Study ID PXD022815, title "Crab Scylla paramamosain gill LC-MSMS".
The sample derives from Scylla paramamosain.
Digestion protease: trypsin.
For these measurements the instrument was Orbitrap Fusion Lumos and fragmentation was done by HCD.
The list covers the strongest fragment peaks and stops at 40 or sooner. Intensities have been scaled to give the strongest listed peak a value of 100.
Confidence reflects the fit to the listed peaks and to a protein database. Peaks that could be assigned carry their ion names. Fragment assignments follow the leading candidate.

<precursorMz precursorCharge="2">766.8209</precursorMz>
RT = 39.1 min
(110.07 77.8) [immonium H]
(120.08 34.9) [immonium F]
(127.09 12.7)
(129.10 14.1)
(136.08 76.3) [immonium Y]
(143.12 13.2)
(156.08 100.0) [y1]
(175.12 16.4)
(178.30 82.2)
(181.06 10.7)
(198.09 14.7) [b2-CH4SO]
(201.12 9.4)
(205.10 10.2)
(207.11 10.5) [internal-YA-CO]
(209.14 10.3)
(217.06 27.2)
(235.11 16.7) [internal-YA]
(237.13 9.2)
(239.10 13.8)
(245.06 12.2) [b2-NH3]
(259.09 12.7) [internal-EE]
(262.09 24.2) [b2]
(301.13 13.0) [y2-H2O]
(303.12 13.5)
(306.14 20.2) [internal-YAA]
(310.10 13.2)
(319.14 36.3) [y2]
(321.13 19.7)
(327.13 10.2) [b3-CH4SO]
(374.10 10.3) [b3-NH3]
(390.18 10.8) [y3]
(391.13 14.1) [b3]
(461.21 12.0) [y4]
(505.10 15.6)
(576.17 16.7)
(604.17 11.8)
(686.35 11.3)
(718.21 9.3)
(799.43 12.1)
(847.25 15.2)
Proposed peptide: M(+15.99)NEEEFIYAAYH (near certain)
Molecular formula: C69H93N15O23S | Calculated mass: 1531.6289 Da | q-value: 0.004 | Source protein: Cryptocyanin (O3P69_003807, A0AAW0UFM7) | Species: Scylla paramamosain | Order not fixed by the main ion series: M1-N2, E4-Y8